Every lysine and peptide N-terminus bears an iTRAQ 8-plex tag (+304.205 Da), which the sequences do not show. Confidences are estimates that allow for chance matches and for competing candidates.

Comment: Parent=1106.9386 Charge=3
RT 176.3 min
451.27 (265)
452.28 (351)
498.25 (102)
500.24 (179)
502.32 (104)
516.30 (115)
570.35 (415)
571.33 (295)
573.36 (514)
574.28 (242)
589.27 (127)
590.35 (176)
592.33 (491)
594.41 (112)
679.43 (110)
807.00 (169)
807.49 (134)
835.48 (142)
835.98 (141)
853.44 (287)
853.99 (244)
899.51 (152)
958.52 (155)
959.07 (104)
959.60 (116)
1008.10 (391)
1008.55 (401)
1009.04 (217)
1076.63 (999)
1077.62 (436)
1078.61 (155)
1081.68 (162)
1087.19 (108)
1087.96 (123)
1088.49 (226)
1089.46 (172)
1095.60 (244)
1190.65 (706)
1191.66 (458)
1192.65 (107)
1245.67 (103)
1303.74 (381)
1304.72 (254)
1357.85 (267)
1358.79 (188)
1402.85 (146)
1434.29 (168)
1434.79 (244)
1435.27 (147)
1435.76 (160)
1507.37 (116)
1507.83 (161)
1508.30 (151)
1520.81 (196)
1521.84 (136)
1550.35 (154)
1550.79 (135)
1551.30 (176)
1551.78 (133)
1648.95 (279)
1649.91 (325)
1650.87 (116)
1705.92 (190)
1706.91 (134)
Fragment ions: 451.27 [y1]; 452.28 [b1]; 807.00 [y11^2]; 835.48 [y12^2]; 853.44 [b11^2]; 899.51 [y13^2]; 958.52 [b13^2]; 1008.10 [b14^2]; 1076.63 [y6]; 1077.62 [y6 iso1]; 1081.68 [b6]; 1190.65 [y7]; 1191.66 [y7 iso1]; 1303.74 [y8]; 1304.72 [y8 iso1]; 1357.85 [b8]; 1358.79 [b8 iso1]; 1402.85 [y9]; 1520.81 [b9]; 1521.84 [b9 iso1]; 1648.95 [b10]; 1649.91 [b10 iso1]; 1705.92 [b11]; 1706.91 [b11 iso1]
Top hit: FPQYLQYLYQGPIVLNPWDQVK with an M+1 precursor
Assignment confidence: 50%
Could also be: FPQYLQ[+0.9840]YLYQGPIVLNPWDQVK (prob. 15%); FPQ[+0.9840]YLQYLYQGPIVLNPWDQVK (prob. 10%); FPQYLQYLYQ[+0.9840]GPIVLNPWDQVK (prob. 10%)
Organism: Bos taurus
Precursor neutral mass: 3317.794 Da (M+1 peak)

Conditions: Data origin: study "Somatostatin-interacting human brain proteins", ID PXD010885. Sample from Homo sapiens. Conditions of this sample: material: brain frontal lobe extract; clinical group: non-dementia postmortem; extract: streptavidin affinity capture eluate with biotinylated somatostatin peptide baits; mixed baits: SST28, SST14, SST14Δ7–10 control. Peptides were generated by digestion with trypsin. Fragmentation by CID; spectra measured on Orbitrap Fusion ETD. Low-resolution MS/MS; allow 0.5 m/z on fragment masses.